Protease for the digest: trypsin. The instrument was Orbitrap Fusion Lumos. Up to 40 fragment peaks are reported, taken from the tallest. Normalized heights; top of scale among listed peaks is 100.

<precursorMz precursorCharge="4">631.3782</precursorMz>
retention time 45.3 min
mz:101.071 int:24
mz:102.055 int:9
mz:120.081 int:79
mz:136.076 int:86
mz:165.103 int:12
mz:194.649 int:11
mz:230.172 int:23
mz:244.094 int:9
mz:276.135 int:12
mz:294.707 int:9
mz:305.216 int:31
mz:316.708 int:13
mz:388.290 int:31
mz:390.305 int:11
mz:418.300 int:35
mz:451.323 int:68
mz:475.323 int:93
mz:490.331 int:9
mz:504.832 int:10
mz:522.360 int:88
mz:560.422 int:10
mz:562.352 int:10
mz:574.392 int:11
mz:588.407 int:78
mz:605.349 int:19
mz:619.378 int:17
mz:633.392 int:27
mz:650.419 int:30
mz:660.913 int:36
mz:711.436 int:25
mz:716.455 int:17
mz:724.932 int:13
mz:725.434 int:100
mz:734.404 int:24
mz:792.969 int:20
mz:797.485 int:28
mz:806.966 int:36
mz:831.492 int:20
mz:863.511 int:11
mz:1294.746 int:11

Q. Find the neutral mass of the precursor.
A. It comes to 2521.484 Da, via (m/z − 1.00728) × 4.

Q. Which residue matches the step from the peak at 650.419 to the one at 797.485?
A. The peaks are 147.066 apart, matching phenylalanine (F) with residue mass 147.068.

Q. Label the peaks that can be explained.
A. 451.323 is y1, 522.360 is y2, 650.419 is y3, 797.485 is y4, 418.300 is b1, 475.323 is b2, 588.407 is b3, 831.492 is b5, 660.913 is b7++, 725.434 is b8++, 806.966 is b9++, 863.511 is b10++, 633.392 is y3-NH3, 390.305 is a1, 244.094 is int(QD), 276.135 is int(FQ), 490.331 is int(GK(tmtpro)), 562.352 is int(K(tmtpro)E), 619.378 is int(GK(tmtpro)E), 734.404 is int(DGK(tmtpro)E), 101.071 is immonium Q, 102.055 is immonium E, 120.081 is immonium F, 136.076 is immonium Y, 305.216 is cleaved tag

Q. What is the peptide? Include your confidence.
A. (tmtpro)-LGLQDGK(tmtpro)EYLFQAK(tmtpro)
Confidence: 0.99

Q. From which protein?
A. Spectrin beta chain (Sptbn2, Q68FG2), residues 2298 to 2311.

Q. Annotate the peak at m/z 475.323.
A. m/z 475.323 is b2: the first 2 residues (LG), charge 1+.

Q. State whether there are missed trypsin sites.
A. missed=1; after K7.

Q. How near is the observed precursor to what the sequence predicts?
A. The calculated m/z equals 631.3754; accordingly, the error equals +4.4 ppm.